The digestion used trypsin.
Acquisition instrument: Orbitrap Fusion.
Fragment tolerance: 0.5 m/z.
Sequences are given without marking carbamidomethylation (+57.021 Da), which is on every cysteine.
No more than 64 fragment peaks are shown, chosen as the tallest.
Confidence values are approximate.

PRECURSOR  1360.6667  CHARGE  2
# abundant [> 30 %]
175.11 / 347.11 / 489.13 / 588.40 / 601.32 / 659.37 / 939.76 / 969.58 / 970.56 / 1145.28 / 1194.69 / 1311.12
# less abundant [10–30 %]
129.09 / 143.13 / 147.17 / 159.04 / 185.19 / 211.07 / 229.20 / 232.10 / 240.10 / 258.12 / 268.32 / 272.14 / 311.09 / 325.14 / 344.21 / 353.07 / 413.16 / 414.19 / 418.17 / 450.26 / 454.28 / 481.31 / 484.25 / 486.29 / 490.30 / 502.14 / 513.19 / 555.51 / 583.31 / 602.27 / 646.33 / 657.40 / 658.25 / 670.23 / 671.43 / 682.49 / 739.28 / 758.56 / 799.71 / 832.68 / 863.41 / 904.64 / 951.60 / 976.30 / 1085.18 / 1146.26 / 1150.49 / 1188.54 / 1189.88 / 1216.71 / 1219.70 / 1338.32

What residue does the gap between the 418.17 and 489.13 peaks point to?
Here the gap is 70.96, a match for alanine (A) with its residue mass of 71.04.

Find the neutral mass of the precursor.
M = (m/z − 1.00728) × 2 = 2719.319 Da.

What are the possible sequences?
1. VASVEDVGVGGVDDTTSYPNVAVAAAEK	almost certain

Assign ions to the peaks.
y1-H2O = 129.09; a2 = 143.13; y1 = 147.17; b3-H2O = 240.10; b3 = 258.12; y3 = 347.11; y4 = 418.17; b5 = 486.29; y5 = 489.13; b6-H2O = 583.31; y6 = 588.40; b6 = 601.32; b6 isotope = 602.27; y7 = 659.37; b7-H2O = 682.49; b8-H2O = 739.28; y8 = 758.56; y18^2 = 904.64; y10-H2O = 951.60; y10 = 969.58; y12 = 1219.70; y27^2 = 1311.12

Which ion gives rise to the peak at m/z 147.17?
What appears at m/z 147.17 is y1, namely the last residue (K), charge 1+.